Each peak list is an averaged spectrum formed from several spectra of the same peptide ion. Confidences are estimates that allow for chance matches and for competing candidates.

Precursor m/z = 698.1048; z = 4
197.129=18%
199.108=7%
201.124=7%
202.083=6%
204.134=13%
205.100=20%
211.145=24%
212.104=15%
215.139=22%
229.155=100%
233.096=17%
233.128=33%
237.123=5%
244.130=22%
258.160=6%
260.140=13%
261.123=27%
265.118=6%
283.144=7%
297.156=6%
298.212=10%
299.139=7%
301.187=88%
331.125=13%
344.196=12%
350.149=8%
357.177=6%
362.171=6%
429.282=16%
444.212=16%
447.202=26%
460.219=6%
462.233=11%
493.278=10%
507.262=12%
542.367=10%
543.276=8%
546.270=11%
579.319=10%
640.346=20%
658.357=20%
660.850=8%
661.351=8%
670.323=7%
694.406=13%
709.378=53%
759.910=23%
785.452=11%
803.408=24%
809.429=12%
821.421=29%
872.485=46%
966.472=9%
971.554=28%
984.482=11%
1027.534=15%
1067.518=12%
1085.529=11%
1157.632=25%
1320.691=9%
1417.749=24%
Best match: EGKPVFYYTWTPYWVSNELKPGK, probability 0.99
Modified residues: none | Matched intensity: 67% | From protein: Glycine betaine/proline betaine-binding periplasmic protein (proX, P0AFM2)
Fragment ions:
y2: 204.13
y3: 301.19
y4: 429.28
y5: 542.37
y7: 785.45
y8: 872.49
y9: 971.55
y10: 1157.63
y10++: 579.32
y11: 1320.69
y11++: 660.85
y12: 1417.75
y12++: 709.38
b6: 658.36
b7: 821.42
b8: 984.48
b9: 1085.53
b3-H2O: 297.16
b5-H2O: 493.28
b6-H2O: 640.35
b7-H2O: 803.41
b8-H2O: 966.47
b9-H2O: 1067.52
int. PV: 197.13
int. TP: 199.11
int. SN: 202.08
int. PY-CO: 233.13
int. YT-CO: 237.12
int. PY: 261.12
int. YT: 265.12
int. SNE: 331.13
int. PVF: 344.20
int. YW: 350.15
int. NEL: 357.18
int. TPY: 362.17
int. SNEL: 444.21
int. PYW: 447.20
int. PVFY: 507.26
int. PYWV: 546.27
int. PVFYY: 670.32
y11++ iso1: 661.35

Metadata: The biological source of the sample is Escherichia coli. Fragmented by HCD.